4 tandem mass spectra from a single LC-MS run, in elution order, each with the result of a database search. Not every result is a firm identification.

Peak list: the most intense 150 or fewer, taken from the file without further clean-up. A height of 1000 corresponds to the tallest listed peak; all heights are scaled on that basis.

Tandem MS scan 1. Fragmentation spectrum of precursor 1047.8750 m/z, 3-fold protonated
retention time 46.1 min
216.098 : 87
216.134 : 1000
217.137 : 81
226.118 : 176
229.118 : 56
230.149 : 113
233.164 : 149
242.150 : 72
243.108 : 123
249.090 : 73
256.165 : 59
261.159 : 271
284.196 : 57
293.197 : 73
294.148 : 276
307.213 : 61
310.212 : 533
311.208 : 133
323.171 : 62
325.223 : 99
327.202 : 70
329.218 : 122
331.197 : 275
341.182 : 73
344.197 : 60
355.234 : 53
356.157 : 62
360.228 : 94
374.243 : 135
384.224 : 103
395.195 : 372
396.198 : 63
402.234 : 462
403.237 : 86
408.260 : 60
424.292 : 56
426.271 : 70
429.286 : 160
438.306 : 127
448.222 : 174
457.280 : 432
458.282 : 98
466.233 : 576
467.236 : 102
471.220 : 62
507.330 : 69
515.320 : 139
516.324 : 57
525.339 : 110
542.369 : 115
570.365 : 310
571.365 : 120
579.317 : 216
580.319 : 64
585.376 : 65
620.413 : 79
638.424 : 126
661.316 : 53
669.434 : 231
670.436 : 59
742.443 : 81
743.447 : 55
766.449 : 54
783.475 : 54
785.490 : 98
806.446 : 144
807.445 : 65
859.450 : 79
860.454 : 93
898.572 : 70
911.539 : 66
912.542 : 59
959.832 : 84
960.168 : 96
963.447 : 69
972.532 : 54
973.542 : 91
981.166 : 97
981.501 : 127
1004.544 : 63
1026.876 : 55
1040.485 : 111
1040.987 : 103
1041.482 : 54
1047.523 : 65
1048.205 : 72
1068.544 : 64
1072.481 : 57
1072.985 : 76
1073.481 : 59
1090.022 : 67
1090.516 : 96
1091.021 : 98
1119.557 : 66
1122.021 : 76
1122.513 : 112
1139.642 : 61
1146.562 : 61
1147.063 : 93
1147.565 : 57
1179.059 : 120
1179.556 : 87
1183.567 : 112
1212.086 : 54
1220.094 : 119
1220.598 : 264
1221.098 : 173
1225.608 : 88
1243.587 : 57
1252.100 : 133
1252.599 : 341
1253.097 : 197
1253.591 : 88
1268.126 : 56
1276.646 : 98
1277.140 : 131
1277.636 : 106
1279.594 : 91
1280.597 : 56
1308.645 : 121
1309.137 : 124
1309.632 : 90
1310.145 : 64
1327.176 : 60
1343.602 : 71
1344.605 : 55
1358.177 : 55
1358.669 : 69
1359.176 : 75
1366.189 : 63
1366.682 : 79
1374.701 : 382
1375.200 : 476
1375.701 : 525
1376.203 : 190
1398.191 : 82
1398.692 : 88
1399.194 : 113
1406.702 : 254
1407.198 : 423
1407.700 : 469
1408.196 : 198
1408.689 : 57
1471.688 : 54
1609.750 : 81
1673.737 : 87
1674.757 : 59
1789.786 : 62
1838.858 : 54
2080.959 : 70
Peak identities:
m/z 466.233: y4
m/z 310.212: internal-PVI
m/z 1375.701: y24-CH4SO++ 2nd isotope
m/z 1375.200: y24-CH4SO++ isotope
m/z 1407.700: y12-CH4SO
m/z 402.234: y4-CH4SO
m/z 457.280: internal-PVIF
m/z 1407.198: y24++ isotope
m/z 1374.701: y24-CH4SO++
m/z 395.195: y3
m/z 1252.599: y21++ isotope
m/z 570.365: internal-PVIFL
m/z 294.148: y2
m/z 331.197: y3-CH4SO
m/z 1220.598: y21-CH4SO++ isotope
m/z 1406.702: y24++
m/z 669.434: internal-PVIFLV
m/z 579.317: y5
m/z 1253.097: y21++ 2nd isotope
m/z 1376.203: y24-CH4SO++ 3rd isotope
m/z 448.222: y4-H2O
m/z 1221.098: y21-CH4SO++ 2nd isotope
m/z 806.446: y7
m/z 515.320: y5-CH4SO
m/z 374.243: internal-IFL
m/z 1252.100: y21++
m/z 311.208: b3-H2O
m/z 1277.140: y22-CH4SO++ isotope
m/z 438.306: internal-KPVI
m/z 638.424: b6
m/z 1309.137: y22++ isotope
m/z 329.218: b3
m/z 1308.645: y22++
m/z 571.365: internal-PVIFL isotope
m/z 1220.094: y21-CH4SO++
m/z 1399.194: y24-NH3++ 2nd isotope
m/z 230.149: y2-CH4SO
m/z 1122.513: y19++ isotope
m/z 1183.567: y10
m/z 1040.485: y18-CH4SO++
m/z 525.339: b5
m/z 1277.636: y22-CH4SO++ 2nd isotope
m/z 1040.987: y18-CH4SO++ isotope
m/z 467.236: y4 isotope
m/z 325.223: internal-KPV
m/z 1276.646: y22-CH4SO++
m/z 458.282: internal-PVIF isotope
m/z 785.490: b7
m/z 1091.021: y19-CH4SO++ 2nd isotope
m/z 1090.516: y19-CH4SO++ isotope
m/z 360.228: internal-VIF
m/z 1279.594: y11-CH4SO
m/z 1309.632: y22++ 2nd isotope
m/z 1253.591: y21++ 3rd isotope
m/z 1398.692: y24-NH3++ isotope
m/z 1673.737: y14
m/z 403.237: y4-CH4SO isotope
m/z 1398.191: y24-NH3++
m/z 742.443: y7-CH4SO
m/z 1609.750: y14-CH4SO
m/z 620.413: b6-H2O
m/z 1122.021: y19++
m/z 1072.985: y18++ isotope
m/z 1359.176: y23++ 2nd isotope
m/z 1343.602: y11
m/z 898.572: b8
m/z 426.271: b4
m/z 327.202: internal-LVN
m/z 507.330: b5-H2O
m/z 1358.669: y23++ isotope
m/z 1090.022: y19-CH4SO++
m/z 807.445: y7 isotope
m/z 580.319: y5 isotope
m/z 1310.145: y22++ 3rd isotope
m/z 1068.544: y9
m/z 396.198: y3 isotope
m/z 1004.544: y9-CH4SO
m/z 471.220: internal-NQLD
m/z 408.260: b4-H2O
m/z 1073.481: y18++ 2nd isotope
m/z 670.436: internal-PVIFLV isotope
m/z 1072.481: y18++
m/z 1243.587: y21-NH3++
m/z 516.324: y5-CH4SO isotope
m/z 1280.597: y11-CH4SO isotope
m/z 1344.605: y11 isotope
m/z 743.447: y7-CH4SO isotope
m/z 1358.177: y23++
m/z 1041.482: y18-CH4SO++ 2nd isotope
m/z 1471.688: y12
Peptide matches:
1. LSKPVIFLVNQLDSDKC(cam)DFDNLIATM(ox)K at M+1, 99%
Formula: C139H226N34O44S2
Intensity explained: 70%

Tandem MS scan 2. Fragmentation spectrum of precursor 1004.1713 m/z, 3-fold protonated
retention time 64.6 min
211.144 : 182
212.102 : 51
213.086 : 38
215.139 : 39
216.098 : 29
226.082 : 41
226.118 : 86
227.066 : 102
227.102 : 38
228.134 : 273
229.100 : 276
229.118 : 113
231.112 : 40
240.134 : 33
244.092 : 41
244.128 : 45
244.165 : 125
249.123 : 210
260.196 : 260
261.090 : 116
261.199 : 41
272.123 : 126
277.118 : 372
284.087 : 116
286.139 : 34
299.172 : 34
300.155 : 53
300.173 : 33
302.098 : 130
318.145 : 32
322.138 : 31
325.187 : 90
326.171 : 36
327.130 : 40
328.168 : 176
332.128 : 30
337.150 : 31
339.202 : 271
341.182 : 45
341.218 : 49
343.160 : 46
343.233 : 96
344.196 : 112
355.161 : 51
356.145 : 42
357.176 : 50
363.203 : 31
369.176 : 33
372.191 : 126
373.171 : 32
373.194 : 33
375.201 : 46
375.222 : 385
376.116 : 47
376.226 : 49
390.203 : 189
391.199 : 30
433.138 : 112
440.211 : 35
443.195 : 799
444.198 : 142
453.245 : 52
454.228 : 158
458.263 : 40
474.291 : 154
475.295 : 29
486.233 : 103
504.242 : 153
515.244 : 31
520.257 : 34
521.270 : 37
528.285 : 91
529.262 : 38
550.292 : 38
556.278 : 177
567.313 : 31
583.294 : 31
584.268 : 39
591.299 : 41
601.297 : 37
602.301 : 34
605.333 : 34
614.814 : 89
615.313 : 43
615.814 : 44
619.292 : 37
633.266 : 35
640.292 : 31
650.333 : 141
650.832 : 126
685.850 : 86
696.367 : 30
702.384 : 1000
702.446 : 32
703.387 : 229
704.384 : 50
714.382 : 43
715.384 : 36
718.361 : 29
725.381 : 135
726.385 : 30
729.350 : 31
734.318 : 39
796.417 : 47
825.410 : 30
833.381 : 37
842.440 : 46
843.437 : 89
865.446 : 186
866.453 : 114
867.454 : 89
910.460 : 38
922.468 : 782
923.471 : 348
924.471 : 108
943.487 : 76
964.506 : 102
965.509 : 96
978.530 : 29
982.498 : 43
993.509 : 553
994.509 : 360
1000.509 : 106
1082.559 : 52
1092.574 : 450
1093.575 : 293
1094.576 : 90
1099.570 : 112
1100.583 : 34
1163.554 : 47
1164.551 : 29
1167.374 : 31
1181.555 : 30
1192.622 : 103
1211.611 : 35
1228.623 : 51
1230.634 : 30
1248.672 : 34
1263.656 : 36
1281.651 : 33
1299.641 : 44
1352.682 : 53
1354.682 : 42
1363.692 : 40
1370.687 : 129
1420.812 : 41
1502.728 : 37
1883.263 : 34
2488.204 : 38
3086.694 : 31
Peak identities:
m/z 702.384: y6
m/z 443.195: internal-PMVD
m/z 922.468: y8
m/z 993.509: y9
m/z 1092.574: y10
m/z 375.222: y3
m/z 277.118: b2
m/z 994.509: y9 isotope
m/z 923.471: y8 isotope
m/z 1093.575: y10 isotope
m/z 229.100: internal-PM
m/z 228.134: internal-IN
m/z 339.202: internal-PIQ
m/z 260.196: y2
m/z 703.387: y6 isotope
m/z 249.123: a2
m/z 390.203: b3
m/z 865.446: y7
m/z 211.144: internal-PI
m/z 556.278: internal-PMVDI
m/z 328.168: internal-PMV
m/z 474.291: y4
m/z 504.242: b4
m/z 444.198: internal-PMVD isotope
m/z 1370.687: b13
m/z 272.123: internal-EAA
m/z 372.191: b3-H2O
m/z 866.453: y7 isotope
m/z 229.118: internal-VE
m/z 1099.570: b10
m/z 924.471: y8 2nd isotope
m/z 1000.509: b9
m/z 486.233: b4-H2O
m/z 325.187: internal-INP
m/z 1094.576: y10 2nd isotope
m/z 843.437: b7 isotope
m/z 867.454: y7 2nd isotope
m/z 943.487: b8
m/z 1352.682: b13-H2O
m/z 300.155: internal-VEA
m/z 453.245: internal-NPIQ
m/z 1082.559: b10-NH3
m/z 212.102: internal-NP
m/z 1228.623: b11
m/z 357.176: internal-GVEA
m/z 704.384: y6 2nd isotope
m/z 376.226: y3 isotope
m/z 842.440: b7
m/z 375.201: internal-FIN
m/z 714.382: b6
m/z 982.498: b9-H2O
m/z 244.092: internal-QD
m/z 261.199: y2 isotope
m/z 1363.692: y13
m/z 584.268: b5-NH3
m/z 2488.204: y24-NH3
m/z 601.297: b5
m/z 715.384: b6 isotope
m/z 1100.583: b10 isotope
m/z 1248.672: y12
m/z 602.301: b5 isotope
m/z 286.139: internal-GVE
m/z 605.333: y5
m/z 1281.651: b12-H2O
m/z 373.194: b3-H2O isotope
m/z 318.145: internal-GYP
m/z 391.199: internal-VAGY
m/z 825.410: b7-NH3
m/z 696.367: b6-H2O
m/z 216.098: internal-QD-CO
m/z 475.295: y4 isotope
Peptide matches:
1. EFINPIQTGVEAAM(ox)QDGVVAGYPMVDIK at M+2, 98%
Formula: C133H210N32O43S2
Intensity explained: 72%

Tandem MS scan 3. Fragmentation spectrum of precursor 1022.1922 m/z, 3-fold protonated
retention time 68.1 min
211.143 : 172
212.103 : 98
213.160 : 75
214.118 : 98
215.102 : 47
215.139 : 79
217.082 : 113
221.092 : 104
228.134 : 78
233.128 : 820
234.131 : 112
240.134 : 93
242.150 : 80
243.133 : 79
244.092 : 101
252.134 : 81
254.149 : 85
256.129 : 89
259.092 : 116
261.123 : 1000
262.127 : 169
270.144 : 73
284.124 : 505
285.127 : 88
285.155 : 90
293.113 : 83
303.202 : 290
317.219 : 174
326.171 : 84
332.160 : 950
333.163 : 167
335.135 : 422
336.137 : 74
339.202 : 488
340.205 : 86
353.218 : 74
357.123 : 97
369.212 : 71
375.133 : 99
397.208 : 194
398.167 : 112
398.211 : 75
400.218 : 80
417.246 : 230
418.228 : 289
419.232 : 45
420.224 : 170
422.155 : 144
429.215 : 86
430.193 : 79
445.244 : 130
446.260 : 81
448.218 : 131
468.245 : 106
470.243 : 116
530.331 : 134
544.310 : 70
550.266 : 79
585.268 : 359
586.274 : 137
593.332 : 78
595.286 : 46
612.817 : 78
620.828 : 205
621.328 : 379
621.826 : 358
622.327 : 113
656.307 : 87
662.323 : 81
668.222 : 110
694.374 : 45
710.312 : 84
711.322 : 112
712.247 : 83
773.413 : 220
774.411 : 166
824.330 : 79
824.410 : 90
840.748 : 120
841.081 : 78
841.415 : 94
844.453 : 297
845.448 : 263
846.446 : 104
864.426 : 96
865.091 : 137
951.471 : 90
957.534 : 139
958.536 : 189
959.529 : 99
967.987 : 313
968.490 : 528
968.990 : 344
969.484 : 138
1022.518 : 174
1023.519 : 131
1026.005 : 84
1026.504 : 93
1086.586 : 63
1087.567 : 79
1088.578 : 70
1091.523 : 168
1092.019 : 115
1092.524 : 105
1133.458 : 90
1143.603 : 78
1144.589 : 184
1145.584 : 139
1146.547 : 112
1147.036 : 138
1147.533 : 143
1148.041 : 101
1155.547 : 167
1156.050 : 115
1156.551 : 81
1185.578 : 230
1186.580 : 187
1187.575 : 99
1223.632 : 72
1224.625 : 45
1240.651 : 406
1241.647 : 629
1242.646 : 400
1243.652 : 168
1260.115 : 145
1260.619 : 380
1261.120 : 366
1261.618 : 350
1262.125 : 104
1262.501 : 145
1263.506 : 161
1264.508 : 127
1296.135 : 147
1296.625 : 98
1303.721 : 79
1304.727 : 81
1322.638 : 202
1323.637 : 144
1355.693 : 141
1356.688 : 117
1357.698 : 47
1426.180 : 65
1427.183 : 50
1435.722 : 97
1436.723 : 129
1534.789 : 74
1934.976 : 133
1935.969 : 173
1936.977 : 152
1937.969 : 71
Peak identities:
m/z 968.490: y17++ isotope
m/z 1260.619: y22++
m/z 1261.120: y22++ isotope
m/z 1261.618: y22++ 2nd isotope
m/z 968.990: y17++ 2nd isotope
m/z 967.987: y17++
m/z 1185.578: y10
m/z 1322.638: y11
m/z 1186.580: y10 isotope
m/z 317.219: y3
m/z 1935.969: y17 isotope
m/z 1155.547: y20++
m/z 1936.977: y17 2nd isotope
m/z 1296.135: y23++
m/z 1323.637: y11 isotope
m/z 969.484: y17++ 3rd isotope
m/z 1934.976: y17
m/z 1436.723: y12 isotope
m/z 1156.050: y20++ isotope
m/z 1146.547: y20-H2O++
m/z 1262.125: y22++ 3rd isotope
m/z 1187.575: y10 2nd isotope
m/z 1435.722: y12
m/z 824.410: y14-H2O++
m/z 951.471: y8
m/z 1156.551: y20++ 2nd isotope
m/z 446.260: y4
m/z 593.332: y5
m/z 213.160: b2
m/z 1534.789: y13
m/z 1937.969: y17 3rd isotope
m/z 544.310: b5
m/z 1426.180: y25++
m/z 694.374: y6
Peptide matches:
1. IVPYAPIQ(deam)MDPATMVLHYAQETFEGLK at M+1, 70%
2. IVPYAPIQMDPATMVLHYAQETFEGLK at M+2, 20%
Deamidation and a 13C precursor both add about 1 Da.

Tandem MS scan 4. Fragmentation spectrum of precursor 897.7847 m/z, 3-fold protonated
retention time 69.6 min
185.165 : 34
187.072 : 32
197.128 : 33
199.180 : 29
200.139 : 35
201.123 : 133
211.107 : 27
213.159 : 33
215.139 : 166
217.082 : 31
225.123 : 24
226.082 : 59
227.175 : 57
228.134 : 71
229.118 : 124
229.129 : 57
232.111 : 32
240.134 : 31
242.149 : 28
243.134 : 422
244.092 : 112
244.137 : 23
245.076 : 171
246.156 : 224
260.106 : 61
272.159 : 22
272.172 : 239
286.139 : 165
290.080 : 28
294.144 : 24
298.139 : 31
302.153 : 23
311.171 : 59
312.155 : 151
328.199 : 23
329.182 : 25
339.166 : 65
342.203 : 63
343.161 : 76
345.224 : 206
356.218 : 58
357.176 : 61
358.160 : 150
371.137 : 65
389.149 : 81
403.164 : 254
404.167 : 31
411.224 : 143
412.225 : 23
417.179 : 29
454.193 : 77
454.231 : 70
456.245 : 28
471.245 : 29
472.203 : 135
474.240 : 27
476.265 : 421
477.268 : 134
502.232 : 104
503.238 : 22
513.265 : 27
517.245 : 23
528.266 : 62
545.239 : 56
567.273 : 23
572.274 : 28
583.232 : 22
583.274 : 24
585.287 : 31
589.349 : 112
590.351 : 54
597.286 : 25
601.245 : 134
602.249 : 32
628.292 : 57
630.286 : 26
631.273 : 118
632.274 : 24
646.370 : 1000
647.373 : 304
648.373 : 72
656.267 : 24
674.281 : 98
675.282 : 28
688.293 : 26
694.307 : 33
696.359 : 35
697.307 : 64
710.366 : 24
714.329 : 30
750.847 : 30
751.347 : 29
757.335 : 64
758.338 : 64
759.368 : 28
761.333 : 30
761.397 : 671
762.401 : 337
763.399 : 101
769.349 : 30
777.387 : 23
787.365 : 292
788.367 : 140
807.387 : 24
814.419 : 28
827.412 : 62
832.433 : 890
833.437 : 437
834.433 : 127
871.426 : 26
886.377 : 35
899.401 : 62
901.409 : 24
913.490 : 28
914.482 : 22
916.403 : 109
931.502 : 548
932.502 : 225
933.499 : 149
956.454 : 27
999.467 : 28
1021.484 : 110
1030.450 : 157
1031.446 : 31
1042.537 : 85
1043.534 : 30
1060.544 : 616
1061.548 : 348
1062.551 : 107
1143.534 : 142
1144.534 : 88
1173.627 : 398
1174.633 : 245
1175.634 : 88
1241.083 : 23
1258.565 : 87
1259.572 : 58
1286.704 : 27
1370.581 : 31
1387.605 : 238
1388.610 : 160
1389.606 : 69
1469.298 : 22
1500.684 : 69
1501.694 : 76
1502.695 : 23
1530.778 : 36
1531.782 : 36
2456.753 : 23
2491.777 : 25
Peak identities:
m/z 243.134: b2
m/z 787.365: b7
m/z 403.164: b3
m/z 1387.605: b12
m/z 246.156: y2
m/z 345.224: y3
m/z 215.139: a2
m/z 286.139: internal-VEG
m/z 1388.610: b12 isotope
m/z 1030.450: b9
m/z 358.160: internal-IDE
m/z 1143.534: b10
m/z 788.367: b7 isotope
m/z 472.203: internal-ENID
m/z 631.273: b5
m/z 244.092: internal-ADG
m/z 916.403: b8
m/z 502.232: b4
m/z 1144.534: b10 isotope
m/z 1258.565: b11
m/z 389.149: internal-EC(cam)V
m/z 1501.694: b13 isotope
m/z 343.161: internal-VEN
m/z 1389.606: b12 2nd isotope
m/z 1500.684: b13
m/z 339.166: internal-ENI-H2O
m/z 371.137: internal-EC(cam)V-H2O
m/z 342.203: internal-IEV
m/z 357.176: internal-ENI
m/z 1259.572: b11 isotope
m/z 356.218: internal-EII
m/z 229.129: y2-NH3
m/z 404.167: b3 isotope
m/z 1031.446: b9 isotope
m/z 1370.581: b12-NH3
m/z 769.349: b7-H2O
m/z 471.245: internal-IDEI
m/z 456.245: internal-VENI
m/z 759.368: a7
m/z 474.240: a4
m/z 688.293: b6
m/z 632.274: b5 isotope
m/z 225.123: b2-H2O
m/z 328.199: y3-NH3
m/z 244.137: b2 isotope
m/z 777.387: y7
m/z 1502.695: b13 2nd isotope
m/z 503.238: b4 isotope
Peptide matches:
1. IEC(cam)VEGVENIDEIIEVADGIM(ox)VAR at M+2, 90%
Formula: C113H189N29O42S2
Intensity explained: 29%

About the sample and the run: Protein digestion was performed with trypsin. MS2 spectra: HCD, acquired on Q Exactive.